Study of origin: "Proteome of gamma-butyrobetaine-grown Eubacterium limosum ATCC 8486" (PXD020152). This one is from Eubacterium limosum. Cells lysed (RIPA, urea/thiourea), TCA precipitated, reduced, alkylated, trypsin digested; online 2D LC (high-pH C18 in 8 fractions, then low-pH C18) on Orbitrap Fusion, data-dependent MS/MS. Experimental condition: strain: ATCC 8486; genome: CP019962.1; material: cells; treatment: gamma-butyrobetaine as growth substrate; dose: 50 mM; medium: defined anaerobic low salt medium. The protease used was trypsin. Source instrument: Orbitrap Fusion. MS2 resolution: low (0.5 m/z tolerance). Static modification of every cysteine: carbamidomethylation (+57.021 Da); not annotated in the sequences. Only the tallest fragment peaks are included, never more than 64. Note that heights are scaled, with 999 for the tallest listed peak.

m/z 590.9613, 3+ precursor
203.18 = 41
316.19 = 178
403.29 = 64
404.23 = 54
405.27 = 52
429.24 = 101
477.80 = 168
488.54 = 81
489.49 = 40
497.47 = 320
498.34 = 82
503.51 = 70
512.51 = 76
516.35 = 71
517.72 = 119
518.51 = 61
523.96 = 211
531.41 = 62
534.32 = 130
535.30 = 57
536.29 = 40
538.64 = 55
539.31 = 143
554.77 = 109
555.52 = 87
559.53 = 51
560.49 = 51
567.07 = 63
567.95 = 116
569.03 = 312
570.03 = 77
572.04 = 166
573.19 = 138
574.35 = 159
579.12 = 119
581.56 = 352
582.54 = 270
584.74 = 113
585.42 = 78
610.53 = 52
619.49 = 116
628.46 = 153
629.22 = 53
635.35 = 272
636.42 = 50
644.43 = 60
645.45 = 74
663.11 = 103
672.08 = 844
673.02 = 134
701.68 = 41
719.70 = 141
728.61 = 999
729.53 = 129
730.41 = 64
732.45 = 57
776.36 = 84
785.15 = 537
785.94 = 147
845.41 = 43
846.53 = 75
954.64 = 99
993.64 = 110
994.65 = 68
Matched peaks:
534.32: y4
635.35: y5 +T
845.41: y7 +PL
572.04: y9^2 +HC
628.46: y10^2 +L
672.08: y11^2 +S
728.61: y12^2 +I
785.15: y13^2 +I
523.96: y13^3
316.19: b3 +SDI
429.24: b4 +I
512.51: b9^2
569.03: b10^2 +L
619.49: b11^2 or y10-H2O^2
535.30: y4 iso1
636.42: y5 iso1
Plausible peptides:
1. SDIISLHCPLTEETR 0.99
Elemental formula: C74H123N21O27S
Precursor mass error: +0.2 ppm
Share of listed intensity explained: 47%
Bonds covered: 9 of 14
Order not shown by the fragments: S1-D2, H7-C8, E12-R15